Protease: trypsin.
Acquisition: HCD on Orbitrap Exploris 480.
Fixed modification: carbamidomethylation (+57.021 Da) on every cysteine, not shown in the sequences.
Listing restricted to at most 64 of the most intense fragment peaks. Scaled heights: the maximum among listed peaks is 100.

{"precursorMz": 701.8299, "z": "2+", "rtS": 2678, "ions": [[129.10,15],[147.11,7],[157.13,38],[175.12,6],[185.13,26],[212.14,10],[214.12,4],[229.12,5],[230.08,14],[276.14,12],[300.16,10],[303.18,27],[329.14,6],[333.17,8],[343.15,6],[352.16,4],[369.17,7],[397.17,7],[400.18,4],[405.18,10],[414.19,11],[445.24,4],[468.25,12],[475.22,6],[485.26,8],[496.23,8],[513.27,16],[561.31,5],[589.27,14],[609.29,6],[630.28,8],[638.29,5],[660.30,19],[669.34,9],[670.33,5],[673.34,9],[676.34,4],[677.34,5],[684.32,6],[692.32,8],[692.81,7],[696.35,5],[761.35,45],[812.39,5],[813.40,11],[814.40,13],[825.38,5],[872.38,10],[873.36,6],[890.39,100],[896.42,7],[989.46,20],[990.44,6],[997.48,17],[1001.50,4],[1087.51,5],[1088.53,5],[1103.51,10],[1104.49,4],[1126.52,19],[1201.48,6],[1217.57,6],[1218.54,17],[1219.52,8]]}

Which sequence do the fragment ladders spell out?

Precursor neutral mass is 1401.645 Da (m/z 701.8299, charge state 2+).

y ladder as read from the C-terminus, with water plus a proton (19.018) as the base:
y1 175.12: +156.10 = R
y2 303.18: +128.06 = Q
y4 475.22: +172.04 = maybe D + G; order not shown
y5 589.27: +114.05 = N
y6 660.30: +71.03 = A
y7 761.35: +101.05 = T
y8 890.39: +129.04 = E
y9 989.46: +99.07 = V
y10 1103.51: +114.05 = N
y11 1218.54: +115.03 = D
Step from the last y ion to MH+: 184.11 = maybe A + L/I; order not shown

b series read N-terminus first; origin at a proton (1.007):
b2 185.13: +184.12 = maybe A + L/I; order not shown
b3 300.16: +115.03 = D
b4 414.19: +114.03 = N
b5 513.27: +99.08 = V
b 814.40: +301.13 = an unread stretch

Sequence with mass gaps: [gap 184.12]DNVETAN[gap 172.04]QR.

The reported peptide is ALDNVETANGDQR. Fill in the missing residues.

AL accounts for the 184.12 gap (calc. 184.121).
GD accounts for the 172.04 gap (calc. 172.048).
Its calculated mass is 1401.648 Da, and the precursor gives 1401.645.

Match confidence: very high, 99%
Marked peaks: 890.39 y8 | 761.35 y7 | 157.13 a2 | 303.18 y2 | 185.13 b2 | 989.46 y9 | 660.30 y6 | 1218.54 y11 | 513.27 b5 | 589.27 y5 | 230.08 int. DN | 814.40 b8 | 414.19 b4 | 300.16 b3 | 872.38 y8-18 | 1103.51 y10 | 496.23 b5-17 | 397.17 b4-17 | 475.22 y4 | 873.36 y8-17 | 175.12 y1 | 229.12 int. LD | 214.12 int. NV